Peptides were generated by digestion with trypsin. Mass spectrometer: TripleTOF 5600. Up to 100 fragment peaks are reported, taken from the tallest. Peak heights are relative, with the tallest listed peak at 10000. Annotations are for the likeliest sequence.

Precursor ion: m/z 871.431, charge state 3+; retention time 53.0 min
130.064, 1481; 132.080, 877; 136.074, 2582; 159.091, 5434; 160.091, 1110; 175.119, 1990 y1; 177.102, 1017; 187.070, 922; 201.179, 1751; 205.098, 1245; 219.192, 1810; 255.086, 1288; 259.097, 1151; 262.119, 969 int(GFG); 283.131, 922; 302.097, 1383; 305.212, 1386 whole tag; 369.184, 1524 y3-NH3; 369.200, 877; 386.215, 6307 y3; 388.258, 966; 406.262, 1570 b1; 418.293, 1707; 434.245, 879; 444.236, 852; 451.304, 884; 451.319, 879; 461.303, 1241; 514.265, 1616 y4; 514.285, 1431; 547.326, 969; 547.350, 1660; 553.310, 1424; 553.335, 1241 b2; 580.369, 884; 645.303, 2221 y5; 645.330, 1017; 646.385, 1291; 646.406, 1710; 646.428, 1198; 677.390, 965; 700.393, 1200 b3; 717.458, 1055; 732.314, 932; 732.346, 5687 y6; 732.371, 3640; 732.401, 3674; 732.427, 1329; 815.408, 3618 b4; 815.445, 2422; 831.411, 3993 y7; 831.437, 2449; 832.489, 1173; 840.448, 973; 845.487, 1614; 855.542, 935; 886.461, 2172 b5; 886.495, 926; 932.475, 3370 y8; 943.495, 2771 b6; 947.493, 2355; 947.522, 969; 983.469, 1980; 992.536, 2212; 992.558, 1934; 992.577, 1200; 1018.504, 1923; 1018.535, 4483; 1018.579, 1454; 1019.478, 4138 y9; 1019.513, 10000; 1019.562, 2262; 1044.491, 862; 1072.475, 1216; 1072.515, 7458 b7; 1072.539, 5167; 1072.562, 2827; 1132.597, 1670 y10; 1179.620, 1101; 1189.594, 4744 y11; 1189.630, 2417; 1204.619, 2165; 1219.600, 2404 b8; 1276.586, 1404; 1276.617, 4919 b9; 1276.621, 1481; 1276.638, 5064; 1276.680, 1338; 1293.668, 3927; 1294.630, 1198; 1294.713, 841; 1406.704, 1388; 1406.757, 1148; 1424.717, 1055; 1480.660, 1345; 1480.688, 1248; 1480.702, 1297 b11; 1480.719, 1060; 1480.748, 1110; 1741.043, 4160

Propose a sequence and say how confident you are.
(+304.21)-TFFDAGEFGFGLSTVSMQPNR
Estimated probability: 99%
Competing matches: none

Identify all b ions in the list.
b1, b2, b3, b4, b5, b6, b7, b8, b9 and b11.

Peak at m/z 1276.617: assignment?
The ion observed at m/z 1276.617 is b9. It represents the first 9 residues (TFFDAGEFG), charge 1+.

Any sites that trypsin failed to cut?
No missed sites.

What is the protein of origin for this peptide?
Amine oxidase (Ahy_A01g000871, A0A445ELD2), residues 323 to 343; the same sequence is also encoded elsewhere (other genes: 1).